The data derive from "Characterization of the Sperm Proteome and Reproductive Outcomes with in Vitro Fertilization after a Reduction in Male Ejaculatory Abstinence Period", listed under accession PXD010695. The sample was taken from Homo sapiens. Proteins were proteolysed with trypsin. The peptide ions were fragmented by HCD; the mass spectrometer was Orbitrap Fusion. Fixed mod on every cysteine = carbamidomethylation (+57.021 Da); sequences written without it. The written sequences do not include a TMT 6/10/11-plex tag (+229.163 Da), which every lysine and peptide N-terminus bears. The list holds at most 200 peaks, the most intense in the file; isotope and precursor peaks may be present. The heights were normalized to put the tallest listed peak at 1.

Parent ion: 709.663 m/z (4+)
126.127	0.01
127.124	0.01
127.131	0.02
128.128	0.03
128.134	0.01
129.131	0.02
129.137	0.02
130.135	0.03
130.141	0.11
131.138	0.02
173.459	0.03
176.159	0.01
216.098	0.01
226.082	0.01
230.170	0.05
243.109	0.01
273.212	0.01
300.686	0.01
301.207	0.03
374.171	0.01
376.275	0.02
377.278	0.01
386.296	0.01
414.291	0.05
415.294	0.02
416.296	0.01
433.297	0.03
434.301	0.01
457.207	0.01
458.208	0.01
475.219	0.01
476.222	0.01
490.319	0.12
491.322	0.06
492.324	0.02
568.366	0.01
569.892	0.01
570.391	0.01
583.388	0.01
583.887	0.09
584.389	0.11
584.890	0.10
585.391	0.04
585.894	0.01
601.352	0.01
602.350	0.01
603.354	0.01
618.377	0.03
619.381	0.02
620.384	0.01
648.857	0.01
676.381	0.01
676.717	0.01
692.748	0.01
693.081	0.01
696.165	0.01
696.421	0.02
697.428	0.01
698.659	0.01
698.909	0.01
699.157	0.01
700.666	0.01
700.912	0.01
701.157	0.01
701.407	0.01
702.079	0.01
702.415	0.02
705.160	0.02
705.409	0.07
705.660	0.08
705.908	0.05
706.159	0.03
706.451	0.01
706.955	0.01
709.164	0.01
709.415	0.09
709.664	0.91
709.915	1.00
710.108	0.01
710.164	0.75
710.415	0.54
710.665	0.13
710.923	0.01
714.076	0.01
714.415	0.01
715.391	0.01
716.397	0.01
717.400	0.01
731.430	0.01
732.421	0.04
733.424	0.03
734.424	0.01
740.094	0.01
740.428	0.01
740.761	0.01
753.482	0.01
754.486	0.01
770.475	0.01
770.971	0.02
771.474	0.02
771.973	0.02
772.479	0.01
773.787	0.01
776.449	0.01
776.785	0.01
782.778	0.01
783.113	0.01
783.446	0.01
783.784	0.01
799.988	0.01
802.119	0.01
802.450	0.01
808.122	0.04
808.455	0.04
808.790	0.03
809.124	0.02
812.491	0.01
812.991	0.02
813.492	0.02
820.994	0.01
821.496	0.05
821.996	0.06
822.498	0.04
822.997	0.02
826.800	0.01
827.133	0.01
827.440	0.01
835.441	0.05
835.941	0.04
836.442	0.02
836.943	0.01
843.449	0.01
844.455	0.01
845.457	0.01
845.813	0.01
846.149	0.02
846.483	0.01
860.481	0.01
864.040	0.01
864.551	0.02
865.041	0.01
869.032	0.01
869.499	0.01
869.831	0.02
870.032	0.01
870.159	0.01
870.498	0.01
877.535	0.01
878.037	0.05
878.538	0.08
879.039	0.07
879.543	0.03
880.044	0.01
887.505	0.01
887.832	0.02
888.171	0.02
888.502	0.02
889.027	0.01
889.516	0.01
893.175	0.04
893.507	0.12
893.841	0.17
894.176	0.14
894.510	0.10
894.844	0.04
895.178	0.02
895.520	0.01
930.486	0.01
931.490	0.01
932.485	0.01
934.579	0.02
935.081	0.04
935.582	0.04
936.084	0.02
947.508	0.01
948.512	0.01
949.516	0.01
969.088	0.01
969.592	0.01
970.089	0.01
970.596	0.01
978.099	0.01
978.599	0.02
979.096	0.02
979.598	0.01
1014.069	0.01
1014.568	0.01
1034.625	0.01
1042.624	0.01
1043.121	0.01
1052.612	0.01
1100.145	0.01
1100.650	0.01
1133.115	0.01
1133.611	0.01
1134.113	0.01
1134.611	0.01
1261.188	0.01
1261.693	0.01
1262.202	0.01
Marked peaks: none made
Top hit: unassigned
Neutral mass: 2834.623 Da